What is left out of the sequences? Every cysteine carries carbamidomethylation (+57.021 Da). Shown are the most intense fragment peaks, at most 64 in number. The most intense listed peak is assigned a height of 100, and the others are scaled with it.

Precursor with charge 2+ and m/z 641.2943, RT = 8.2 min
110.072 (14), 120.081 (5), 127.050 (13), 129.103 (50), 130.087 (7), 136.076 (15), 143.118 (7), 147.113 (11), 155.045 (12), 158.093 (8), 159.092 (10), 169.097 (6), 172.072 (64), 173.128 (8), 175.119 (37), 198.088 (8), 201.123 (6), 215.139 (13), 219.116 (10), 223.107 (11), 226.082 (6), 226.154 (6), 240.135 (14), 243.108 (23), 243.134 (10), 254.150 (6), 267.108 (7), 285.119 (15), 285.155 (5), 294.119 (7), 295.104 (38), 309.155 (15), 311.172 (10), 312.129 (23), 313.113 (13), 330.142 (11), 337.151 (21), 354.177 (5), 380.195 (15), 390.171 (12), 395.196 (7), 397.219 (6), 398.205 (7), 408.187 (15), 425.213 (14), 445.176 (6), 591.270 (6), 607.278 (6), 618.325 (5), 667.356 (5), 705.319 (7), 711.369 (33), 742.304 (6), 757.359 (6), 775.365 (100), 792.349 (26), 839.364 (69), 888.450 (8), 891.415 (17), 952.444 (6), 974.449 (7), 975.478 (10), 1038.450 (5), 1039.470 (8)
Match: GNATVPAM[+15.9949]EM[+15.9949]TK 0.99
Modifications: oxidation on M8 and oxidation on M10; Monoisotopic mass: 1280.5741 Da; Backbone bonds with an ion: 6 of 11; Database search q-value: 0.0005; Residues whose order the peaks leave open: G1-N2, T4-V5, A7-E9, M10-T11
Assigned peaks:
110.072 14 ?
120.081 5 ?
127.050 13 ?
129.103 50 y1-H2O
130.087 7 y1-NH3
136.076 15 ?
143.118 7 ?
147.113 11 y1
155.045 12 b2-NH3
158.093 8 ?
159.092 10 ?
169.097 6 ?
172.072 64 b2
173.128 8 ?
175.119 37 ?
198.088 8 ?
201.123 6 ?
215.139 13 ?
219.116 10 ?
223.107 11 ?
226.082 6 b3-NH3
226.154 6 ?
240.135 14 ?
243.108 23 b3
243.134 10 ?
254.150 6 ?
267.108 7 ?
285.119 15 ?
285.155 5 ?
294.119 7 ?
295.104 38 ?
309.155 15 ?
311.172 10 ?
312.129 23 ?
313.113 13 ?
330.142 11 ?
337.151 21 ?
354.177 5 ?
380.195 15 ?
390.171 12 ?
395.196 7 y3
397.219 6 ?
398.205 7 ?
408.187 15 ?
425.213 14 b5-H2O
445.176 6 int PAM[+15.9949]E
591.270 6 ?
607.278 6 y5-CH4SO
618.325 5 ?
667.356 5 ?
705.319 7 ?
711.369 33 ?
742.304 6 y6
757.359 6 ?
775.365 100 y7-CH4SO
792.349 26 ?
839.364 69 y7
888.450 8 ?
891.415 17 ?
952.444 6 ?
974.449 7 ?
975.478 10 y9-CH4SO
1038.450 5 ?
1039.470 8 y9

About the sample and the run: Proteins were proteolysed with trypsin. Spectra were acquired on Q Exactive.